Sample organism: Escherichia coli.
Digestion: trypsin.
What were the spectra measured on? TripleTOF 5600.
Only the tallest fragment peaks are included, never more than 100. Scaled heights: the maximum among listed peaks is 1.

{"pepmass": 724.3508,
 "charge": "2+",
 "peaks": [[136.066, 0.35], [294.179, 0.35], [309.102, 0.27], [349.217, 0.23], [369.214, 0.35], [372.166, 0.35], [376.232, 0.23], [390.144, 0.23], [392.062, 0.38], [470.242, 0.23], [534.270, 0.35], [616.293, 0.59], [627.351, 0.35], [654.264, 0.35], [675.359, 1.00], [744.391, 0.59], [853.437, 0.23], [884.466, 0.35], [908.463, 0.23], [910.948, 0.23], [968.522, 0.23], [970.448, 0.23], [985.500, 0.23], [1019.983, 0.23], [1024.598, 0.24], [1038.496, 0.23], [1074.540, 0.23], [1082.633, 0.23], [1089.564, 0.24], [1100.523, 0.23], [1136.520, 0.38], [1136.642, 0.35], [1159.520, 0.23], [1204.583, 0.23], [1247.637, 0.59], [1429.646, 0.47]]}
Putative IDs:
  EAFDTGVRYDFK, 90%
Mods: none; Chemical formula: C66H94N16O21; Theoretical neutral mass: 1446.6779 Da; Bond coverage: 4 of 11; Protein's organism: Escherichia coli; Observed mass: 1446.687 Da
Fragment assignments:
| m/z | ion |
|---|---|
| 294.179 | y2 |
| 884.466 | y7 |
| 985.500 | y8 |
| 1100.523 | y9 |
| 1136.520 | b10-H2O |